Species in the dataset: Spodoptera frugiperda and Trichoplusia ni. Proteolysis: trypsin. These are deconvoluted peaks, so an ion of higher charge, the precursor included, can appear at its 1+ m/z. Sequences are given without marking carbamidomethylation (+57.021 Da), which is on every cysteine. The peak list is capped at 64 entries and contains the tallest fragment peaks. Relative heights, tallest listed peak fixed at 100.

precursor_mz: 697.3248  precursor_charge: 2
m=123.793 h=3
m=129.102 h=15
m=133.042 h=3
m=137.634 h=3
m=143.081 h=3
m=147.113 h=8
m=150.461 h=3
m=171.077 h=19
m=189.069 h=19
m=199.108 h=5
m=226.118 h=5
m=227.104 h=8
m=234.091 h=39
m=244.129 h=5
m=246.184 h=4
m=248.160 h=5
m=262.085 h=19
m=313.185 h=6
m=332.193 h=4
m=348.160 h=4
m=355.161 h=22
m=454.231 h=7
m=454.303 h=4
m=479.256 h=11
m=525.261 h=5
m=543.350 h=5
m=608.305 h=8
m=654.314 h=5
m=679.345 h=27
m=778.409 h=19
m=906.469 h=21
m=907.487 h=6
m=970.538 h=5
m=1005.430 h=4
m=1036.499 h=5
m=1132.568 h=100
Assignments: y1 +K (147.113); y3 +AN (332.193); y4 +F (479.256); y5 +E (608.305); y6 +A (679.345); y7 +V (778.409); y8 +Q (906.469); y10 +PE (1132.568); b2 +CT (262.085); y1-18 (129.102); y2-17 (244.129); a1 (133.042); a2 (234.091); internal TP (199.108); internal PE (227.104); internal PEQ (355.161); internal PEQV (454.231); internal PEQVAE (654.314)
Match: CTPEQVAEFANK
Match confidence: confident
Competing matches: -
PTMs: only the fixed ones
Elemental formula: C59H92N16O21S
Precursor mass error: +0.5 ppm
Share of listed intensity explained: 75%
Bond coverage: 8 of 11
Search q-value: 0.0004
Protein: Uncharacterized protein LOC113495595 isoform X1 (LOC113495595, A0A7E5VPD6)
Protein positions: 68-79
Species: Trichoplusia ni
Observed mass: 1392.635 Da
Order not fixed by the main ion series: C1-T2, P3-E4, A10-N11